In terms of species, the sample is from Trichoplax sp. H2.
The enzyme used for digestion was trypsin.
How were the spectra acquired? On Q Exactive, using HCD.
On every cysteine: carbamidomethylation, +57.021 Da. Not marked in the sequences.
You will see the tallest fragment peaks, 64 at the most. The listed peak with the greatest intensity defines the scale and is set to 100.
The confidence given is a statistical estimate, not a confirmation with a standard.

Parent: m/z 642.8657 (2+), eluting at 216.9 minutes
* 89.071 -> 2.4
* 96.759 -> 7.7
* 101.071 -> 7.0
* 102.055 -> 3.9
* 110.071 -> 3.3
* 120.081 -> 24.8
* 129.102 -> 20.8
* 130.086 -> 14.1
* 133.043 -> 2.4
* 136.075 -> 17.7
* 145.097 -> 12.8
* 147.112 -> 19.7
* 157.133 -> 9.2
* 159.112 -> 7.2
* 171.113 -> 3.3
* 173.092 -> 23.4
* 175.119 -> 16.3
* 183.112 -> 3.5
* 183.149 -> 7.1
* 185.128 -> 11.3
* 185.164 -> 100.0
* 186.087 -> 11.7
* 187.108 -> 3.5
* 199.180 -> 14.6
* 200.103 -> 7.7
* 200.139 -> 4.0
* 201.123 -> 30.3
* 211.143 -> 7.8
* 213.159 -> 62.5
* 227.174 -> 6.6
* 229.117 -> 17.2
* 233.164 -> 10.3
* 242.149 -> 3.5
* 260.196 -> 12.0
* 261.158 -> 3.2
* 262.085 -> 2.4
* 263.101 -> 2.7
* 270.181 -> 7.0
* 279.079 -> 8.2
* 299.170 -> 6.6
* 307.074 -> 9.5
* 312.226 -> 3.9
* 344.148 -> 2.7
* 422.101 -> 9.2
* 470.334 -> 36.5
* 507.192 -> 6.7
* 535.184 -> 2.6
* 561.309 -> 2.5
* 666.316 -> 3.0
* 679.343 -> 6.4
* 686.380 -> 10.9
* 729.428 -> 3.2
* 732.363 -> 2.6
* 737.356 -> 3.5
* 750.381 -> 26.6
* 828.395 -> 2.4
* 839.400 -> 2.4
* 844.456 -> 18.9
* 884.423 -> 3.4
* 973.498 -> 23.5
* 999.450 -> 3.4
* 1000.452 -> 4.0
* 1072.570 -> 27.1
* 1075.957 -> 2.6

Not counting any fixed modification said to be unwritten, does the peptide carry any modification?
No, none.

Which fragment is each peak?
| m/z | ion |
|---|---|
| 102.055 | Imm-E |
| 129.102 | y1-H2O |
| 130.086 | y1-NH3 |
| 133.043 | Imm-C(cam) |
| 147.112 | y1 |
| 183.149 | int PI-CO |
| 185.164 | a2 |
| 199.180 | int IL-CO |
| 201.123 | int VE-CO |
| 211.143 | int PI |
| 213.159 | b2 |
| 227.174 | int IL |
| 229.117 | int VE |
| 260.196 | y2 |
| 312.226 | b3 |
| 470.334 | y4 |
| 729.428 | y6 |
| 844.456 | y7 |
| 973.498 | y8 |
| 1072.570 | y9 |

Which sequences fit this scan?
VIVEDCVPILK
Confidence in the match: firm, 99%
Alternative assignments: none close

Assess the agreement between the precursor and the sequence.
Calculated m/z: 642.8652; error: +0.7 ppm.

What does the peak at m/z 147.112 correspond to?
The ion observed at m/z 147.112 is y1. It represents the last residue (K), charge 1+.